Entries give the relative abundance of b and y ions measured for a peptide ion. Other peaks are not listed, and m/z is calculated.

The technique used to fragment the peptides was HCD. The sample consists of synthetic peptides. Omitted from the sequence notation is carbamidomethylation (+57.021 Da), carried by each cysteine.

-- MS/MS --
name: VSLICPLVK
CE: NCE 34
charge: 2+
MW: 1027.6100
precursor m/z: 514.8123
147.113 <100> y1
187.108 <42> b2
246.181 <22> y2
300.192 <63> b3
413.276 <22> b4
456.318 <89> y4
616.349 <71> y5
729.433 <66> y6
783.443 <7> b7
842.517 <27> y7
929.549 <43> y8

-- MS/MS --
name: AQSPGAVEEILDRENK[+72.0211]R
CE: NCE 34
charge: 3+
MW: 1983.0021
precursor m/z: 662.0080
175.119 <50> y1
200.103 <24> b2
287.135 <16> b3
489.278 <7> y3
622.833 <5> y9++
687.355 <13> y10++
736.889 <12> y11++
772.407 <20> y12++
774.422 <12> y5
800.918 <39> y13++
849.444 <100> y14++
892.961 <92> y15++

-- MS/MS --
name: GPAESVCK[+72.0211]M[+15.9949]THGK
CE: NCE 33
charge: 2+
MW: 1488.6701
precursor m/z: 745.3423
155.081 <92> b2
204.134 <44> y2
226.119 <100> b3
355.161 <61> b4
442.241 <52> y4